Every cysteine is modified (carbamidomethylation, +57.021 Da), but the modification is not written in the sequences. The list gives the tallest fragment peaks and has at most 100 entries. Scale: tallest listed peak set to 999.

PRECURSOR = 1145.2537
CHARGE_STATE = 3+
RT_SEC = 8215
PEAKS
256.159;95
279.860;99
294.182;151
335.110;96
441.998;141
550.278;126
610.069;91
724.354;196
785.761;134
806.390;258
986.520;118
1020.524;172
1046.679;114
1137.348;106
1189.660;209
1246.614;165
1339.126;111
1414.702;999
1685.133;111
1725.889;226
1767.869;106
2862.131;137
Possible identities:
#1 QLLETAIDTPPVAETEPTLPAPETLGAQFNNR (weak)
Measured neutral mass: 3432.739 Da
Assigned peaks: y4 at 550.278; y7 +GAQ at 806.390; y9 +TL at 1020.524; y11 +PE at 1246.614; y13 +PA at 1414.702; y16 +PTL at 1725.889; internal PPV at 294.182

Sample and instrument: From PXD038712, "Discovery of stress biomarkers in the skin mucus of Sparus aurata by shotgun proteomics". In terms of species, the sample is from Sparus aurata. Sample details: material: skin mucus; treatment: hypoxia. Enzyme used for proteolysis: trypsin. MS/MS acquired on Q Exactive.